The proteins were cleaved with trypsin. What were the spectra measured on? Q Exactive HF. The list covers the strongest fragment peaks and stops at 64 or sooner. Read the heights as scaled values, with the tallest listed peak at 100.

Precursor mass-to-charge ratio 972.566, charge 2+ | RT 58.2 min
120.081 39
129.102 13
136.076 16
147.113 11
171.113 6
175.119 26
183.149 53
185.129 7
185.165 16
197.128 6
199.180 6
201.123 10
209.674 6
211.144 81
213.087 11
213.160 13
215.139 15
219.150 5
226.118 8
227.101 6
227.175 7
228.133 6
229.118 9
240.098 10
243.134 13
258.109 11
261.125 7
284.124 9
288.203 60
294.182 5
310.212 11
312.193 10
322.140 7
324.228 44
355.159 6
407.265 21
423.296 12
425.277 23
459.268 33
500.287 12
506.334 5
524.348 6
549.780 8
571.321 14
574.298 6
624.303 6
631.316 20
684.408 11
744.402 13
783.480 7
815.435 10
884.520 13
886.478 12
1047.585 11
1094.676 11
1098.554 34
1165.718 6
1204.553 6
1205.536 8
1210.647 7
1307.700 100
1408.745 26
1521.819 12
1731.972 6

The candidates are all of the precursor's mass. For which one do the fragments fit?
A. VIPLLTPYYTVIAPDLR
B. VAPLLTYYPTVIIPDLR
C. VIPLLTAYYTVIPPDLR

A. The matched b and y ions number 16 for A, 4 for B and 10 for C.

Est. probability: 99%
Annotation: 175.119 -> y1, 288.203 -> y2, 500.287 -> y4, 571.321 -> y5, 684.408 -> y6, 783.480 -> y7, 884.520 -> y8, 1047.585 -> y9, 1210.647 -> y10, 1307.700 -> y11, 1408.745 -> y12, 1521.819 -> y13, 1731.972 -> y15, 213.160 -> b2, 310.212 -> b3, 423.296 -> b4, 185.165 -> a2, 284.124 -> internal APD, 294.182 -> internal LTP-H2O, 312.193 -> internal LTP, 324.228 -> internal IPL, 425.277 -> internal PLLT, 624.303 -> internal PYYTV, 136.076 -> immonium Y